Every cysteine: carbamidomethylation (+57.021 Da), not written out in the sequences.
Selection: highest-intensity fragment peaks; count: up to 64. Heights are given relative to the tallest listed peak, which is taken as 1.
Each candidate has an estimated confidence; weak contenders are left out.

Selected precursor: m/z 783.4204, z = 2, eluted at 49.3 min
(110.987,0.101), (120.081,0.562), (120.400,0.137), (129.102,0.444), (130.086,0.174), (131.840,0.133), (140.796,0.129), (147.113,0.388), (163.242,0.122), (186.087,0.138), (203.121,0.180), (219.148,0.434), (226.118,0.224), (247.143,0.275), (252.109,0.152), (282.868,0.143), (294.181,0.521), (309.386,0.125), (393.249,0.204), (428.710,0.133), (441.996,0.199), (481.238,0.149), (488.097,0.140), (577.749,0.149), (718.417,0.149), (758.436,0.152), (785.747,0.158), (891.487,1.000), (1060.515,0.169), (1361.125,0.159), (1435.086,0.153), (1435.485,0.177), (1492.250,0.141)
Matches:
- VFEGNKPSNSIVFK: probable
PTMs: none | Monoisotopic mass: 1564.8249 Da | Matched intensity: 53% | Cleavages seen: 5 of 13 | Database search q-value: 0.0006 | Protein match: Glucose-6-phosphate isomerase (GPI, A0A671TJT3) | Species: Sparus aurata | Order not shown by the fragments: V1-F2, E3-K6, P7-I11
Fragment annotation:
ion	m/z
immonium F	120.081
y1-H2O	129.102
y1-NH3	130.086
y1	147.113
a2	219.148
b2	247.143
y2	294.181
y3	393.249
y8	891.487

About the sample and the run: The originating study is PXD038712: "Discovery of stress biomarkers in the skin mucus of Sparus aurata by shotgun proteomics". The sample is from Sparus aurata. Conditions of this sample: material: skin mucus; treatment: hypoxia. Enzyme: trypsin. Which instrument? Q Exactive.